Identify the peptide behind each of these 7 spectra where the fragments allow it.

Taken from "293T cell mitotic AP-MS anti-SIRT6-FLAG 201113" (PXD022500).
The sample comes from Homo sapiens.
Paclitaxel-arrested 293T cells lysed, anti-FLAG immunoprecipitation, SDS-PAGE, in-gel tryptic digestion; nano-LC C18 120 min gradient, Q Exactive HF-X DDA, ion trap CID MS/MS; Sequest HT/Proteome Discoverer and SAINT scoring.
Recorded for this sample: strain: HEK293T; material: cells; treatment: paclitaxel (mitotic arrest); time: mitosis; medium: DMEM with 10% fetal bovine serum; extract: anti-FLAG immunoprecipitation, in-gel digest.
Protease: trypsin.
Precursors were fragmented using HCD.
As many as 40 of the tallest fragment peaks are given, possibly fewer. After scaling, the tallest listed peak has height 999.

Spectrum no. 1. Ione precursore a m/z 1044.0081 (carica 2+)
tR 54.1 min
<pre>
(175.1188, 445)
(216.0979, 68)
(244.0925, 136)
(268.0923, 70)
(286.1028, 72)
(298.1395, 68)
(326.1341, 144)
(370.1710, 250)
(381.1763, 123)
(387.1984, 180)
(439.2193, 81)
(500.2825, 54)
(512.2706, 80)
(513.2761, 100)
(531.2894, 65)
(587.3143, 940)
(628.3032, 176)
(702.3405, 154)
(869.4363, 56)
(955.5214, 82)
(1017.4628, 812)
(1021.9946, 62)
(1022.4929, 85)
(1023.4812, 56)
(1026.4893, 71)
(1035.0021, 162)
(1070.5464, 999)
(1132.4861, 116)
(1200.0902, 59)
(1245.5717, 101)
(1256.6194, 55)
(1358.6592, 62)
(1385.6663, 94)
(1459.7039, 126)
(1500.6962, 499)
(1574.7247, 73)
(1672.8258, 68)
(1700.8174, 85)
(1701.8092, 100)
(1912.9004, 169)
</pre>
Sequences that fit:
- [Carbamidomethyl]-GELRDTILDWEDSLPDR - 65%
- GE[Carbamidomethyl]LRDTILDWEDSLPDR - 10%
Ion assignments, taking the likeliest candidate:
y(1): 175.1188
y(3): 387.1984
y(4): 500.2825
y(5): 587.3143
y(6): 702.3405
y(8): 1017.4628
y(9): 1132.4861
y(10): 1245.5717
y(11): 1358.6592
y(12): 1459.7039
y(13): 1574.7247
b(2): 244.0925
b(4): 513.2761
b(5): 628.3032
b(8): 955.5214
b(9): 1070.5464
b(10): 1256.6194
b(11): 1385.6663
b(12): 1500.6962
b(14): 1700.8174
b(16): 1912.9004
y(3)-NH3: 370.1710
a(2): 216.0979
a(14): 1672.8258
precursor-H2O++: 1035.0021
b(14) isotope: 1701.8092

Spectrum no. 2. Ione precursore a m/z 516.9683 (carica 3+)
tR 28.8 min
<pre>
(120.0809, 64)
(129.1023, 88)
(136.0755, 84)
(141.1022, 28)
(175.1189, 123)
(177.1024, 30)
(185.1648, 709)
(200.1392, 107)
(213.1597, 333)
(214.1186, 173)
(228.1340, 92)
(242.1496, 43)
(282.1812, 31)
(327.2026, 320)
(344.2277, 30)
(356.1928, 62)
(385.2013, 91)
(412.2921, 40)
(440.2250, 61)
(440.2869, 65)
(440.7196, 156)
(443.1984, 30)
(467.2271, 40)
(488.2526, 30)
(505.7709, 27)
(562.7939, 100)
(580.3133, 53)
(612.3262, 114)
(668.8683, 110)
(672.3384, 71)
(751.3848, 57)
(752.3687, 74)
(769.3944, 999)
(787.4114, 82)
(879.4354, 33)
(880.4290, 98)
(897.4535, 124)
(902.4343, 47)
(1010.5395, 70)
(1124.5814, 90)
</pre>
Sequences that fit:
- LVIVNLQPTKH[Oxidation]DR - 75%
Ion assignments:
y(1): 175.1189
y(3): 443.1984
y(5): 672.3384
y(6): 769.3944
y(6)++: 385.2013
y(7): 897.4535
y(8): 1010.5395
y(8)++: 505.7709
y(9): 1124.5814
y(9)++: 562.7939
y(10)++: 612.3262
y(11)++: 668.8683
b(2): 213.1597
y(6)-H2O: 751.3848
y(6)-NH3: 752.3687
y(7)-H2O: 879.4354
y(7)-NH3: 880.4290
y(7)-H2O++: 440.2250
y(7)-NH3++: 440.7196
a(2): 185.1648
internal-NL-CO: 200.1392
internal-VN: 214.1186
internal-NL: 228.1340
internal-LQ: 242.1496
internal-IVN: 327.2026
internal-NLQ: 356.1928
internal-IVNL: 440.2869

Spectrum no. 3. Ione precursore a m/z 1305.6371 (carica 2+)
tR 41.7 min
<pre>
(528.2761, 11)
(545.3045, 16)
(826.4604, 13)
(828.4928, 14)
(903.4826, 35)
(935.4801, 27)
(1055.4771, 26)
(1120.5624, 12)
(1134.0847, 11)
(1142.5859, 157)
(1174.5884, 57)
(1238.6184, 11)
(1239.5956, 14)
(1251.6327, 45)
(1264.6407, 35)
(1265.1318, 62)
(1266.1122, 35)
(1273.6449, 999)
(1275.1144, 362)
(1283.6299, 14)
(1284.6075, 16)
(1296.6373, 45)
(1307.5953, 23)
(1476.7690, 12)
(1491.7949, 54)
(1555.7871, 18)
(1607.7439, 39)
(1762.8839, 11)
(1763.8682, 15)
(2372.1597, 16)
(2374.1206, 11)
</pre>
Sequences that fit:
- FDTTFESARPTQTH[Oxidation]M[Oxidation]ALVQLER - 30%
- FDTTFESARP[Oxidation]TQTHM[Oxidation]ALVQLER - 5%
Ion assignments, taking the likeliest candidate:
y(4): 545.3045
y(7): 828.4928
y(13): 1555.7871
y(16)++: 935.4801
y(20)++: 1174.5884
b(9): 1055.4771
y(4)-NH3: 528.2761
y(13)-CH4SO: 1491.7949
y(16)-CH4SO++: 903.4826
y(20)-CH4SO++: 1142.5859
b(21)-CH4SO: 2372.1597
precursor-H2O++: 1296.6373

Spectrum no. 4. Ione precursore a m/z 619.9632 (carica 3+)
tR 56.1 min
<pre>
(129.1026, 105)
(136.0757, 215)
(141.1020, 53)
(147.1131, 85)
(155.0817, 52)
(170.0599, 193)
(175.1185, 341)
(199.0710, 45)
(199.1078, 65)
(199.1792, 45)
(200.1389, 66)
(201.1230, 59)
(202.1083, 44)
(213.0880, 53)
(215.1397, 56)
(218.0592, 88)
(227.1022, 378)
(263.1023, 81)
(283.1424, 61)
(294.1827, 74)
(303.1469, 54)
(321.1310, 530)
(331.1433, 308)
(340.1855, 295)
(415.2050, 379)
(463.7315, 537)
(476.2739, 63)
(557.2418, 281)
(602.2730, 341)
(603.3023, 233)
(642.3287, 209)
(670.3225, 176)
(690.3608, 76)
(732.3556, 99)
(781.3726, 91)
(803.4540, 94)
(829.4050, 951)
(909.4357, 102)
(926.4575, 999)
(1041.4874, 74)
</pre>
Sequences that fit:
- C[Carbamidomethyl]GLPEIFDPPEE[Carbamidomethyl]LER - 40%
- C[Carbamidomethyl]GLPEIFDPPEELE[Carbamidomethyl]R - 35%
Ion assignments, taking the likeliest candidate:
y(1): 175.1185
y(4): 603.3023
y(5): 732.3556
y(6): 829.4050
y(6)++: 415.2050
y(7): 926.4575
y(7)++: 463.7315
y(8): 1041.4874
b(2): 218.0592
b(3): 331.1433
b(5): 557.2418
b(6): 670.3225
y(7)-NH3: 909.4357
a(3): 303.1469
a(6): 642.3287
internal-PE-CO: 199.1078
internal-DP: 213.0880
internal-PE: 227.1022
internal-FD: 263.1023
internal-LPE: 340.1855

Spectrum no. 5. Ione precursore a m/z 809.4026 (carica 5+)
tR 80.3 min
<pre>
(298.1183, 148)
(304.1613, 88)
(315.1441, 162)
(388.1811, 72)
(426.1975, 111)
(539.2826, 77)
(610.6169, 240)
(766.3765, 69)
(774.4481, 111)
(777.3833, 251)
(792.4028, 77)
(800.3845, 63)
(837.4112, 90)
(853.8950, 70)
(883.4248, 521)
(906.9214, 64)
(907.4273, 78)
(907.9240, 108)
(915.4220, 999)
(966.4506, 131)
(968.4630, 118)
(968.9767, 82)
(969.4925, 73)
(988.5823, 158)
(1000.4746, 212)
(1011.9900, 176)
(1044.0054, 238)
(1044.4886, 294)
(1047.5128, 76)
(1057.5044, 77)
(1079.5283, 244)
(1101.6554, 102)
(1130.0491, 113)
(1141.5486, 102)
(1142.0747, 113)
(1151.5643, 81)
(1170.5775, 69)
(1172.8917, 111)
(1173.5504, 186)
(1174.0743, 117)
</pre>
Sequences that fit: no reliable match

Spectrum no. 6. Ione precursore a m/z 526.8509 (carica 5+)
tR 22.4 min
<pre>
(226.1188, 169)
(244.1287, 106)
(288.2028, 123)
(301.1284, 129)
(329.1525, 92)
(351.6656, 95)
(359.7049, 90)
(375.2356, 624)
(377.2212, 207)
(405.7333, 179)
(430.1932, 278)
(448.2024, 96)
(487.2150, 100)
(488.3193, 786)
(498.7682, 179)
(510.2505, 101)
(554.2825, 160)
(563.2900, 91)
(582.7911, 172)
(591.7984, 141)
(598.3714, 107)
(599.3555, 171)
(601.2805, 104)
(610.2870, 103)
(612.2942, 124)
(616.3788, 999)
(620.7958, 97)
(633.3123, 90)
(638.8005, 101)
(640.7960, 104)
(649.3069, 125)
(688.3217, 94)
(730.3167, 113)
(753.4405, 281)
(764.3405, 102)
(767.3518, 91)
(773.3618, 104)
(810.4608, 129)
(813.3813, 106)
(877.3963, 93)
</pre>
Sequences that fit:
- ADKDYHFKVDNDENEH[Carbamidomethyl]QLSLR - 20%
- ADKDYHFKVD[Carbamidomethyl]NDENEHQLSLR - 15%
- ADKDYHFKVDNDE[Carbamidomethyl]NEHQLSLR - 15%
- ADKDYHFKVDND[Carbamidomethyl]ENEHQLSLR - 10%
Ion assignments, taking the likeliest candidate:
y(2): 288.2028
y(3): 375.2356
y(4): 488.3193
y(5): 616.3788
y(6): 810.4608
y(6)++: 405.7333
y(9)++: 591.7984
y(10)++: 649.3069
y(13)++: 813.3813
b(4): 430.1932
b(6): 730.3167
b(10)++: 610.2870
y(5)-H2O: 598.3714
y(5)-NH3: 599.3555
y(9)-H2O++: 582.7911
y(10)-NH3++: 640.7960
b(10)-H2O++: 601.2805
internal-DK: 244.1287
internal-YH: 301.1284

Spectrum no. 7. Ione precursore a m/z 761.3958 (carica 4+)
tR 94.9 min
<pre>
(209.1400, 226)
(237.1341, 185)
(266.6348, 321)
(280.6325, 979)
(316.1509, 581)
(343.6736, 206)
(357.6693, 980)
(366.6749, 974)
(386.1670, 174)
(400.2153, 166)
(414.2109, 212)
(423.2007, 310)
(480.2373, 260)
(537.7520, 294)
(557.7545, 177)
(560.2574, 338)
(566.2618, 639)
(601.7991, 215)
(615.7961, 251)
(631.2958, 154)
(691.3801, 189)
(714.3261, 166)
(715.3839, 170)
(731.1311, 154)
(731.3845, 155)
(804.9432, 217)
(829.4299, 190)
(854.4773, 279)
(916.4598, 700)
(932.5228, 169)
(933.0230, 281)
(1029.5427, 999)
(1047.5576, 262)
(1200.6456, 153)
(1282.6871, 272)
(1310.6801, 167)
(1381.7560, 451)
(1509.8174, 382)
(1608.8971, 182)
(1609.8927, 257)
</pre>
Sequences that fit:
- HVDAHAT[Dehydrated]LSDGVVVQVM[Oxidation]GLLSNSGQPERK - 25%
- HVDAHATLSD[Dehydrated]GVVVQVM[Oxidation]GLLSNSGQPERK - 5%
Ion assignments, taking the likeliest candidate:
y(25)++: 1310.6801
b(2): 237.1341
b(4): 423.2007
b(5): 560.2574
b(5)++: 280.6325
b(6): 631.2958
b(6)++: 316.1509
b(7): 714.3261
b(7)++: 357.6693
b(8)++: 414.2109
a(2): 209.1400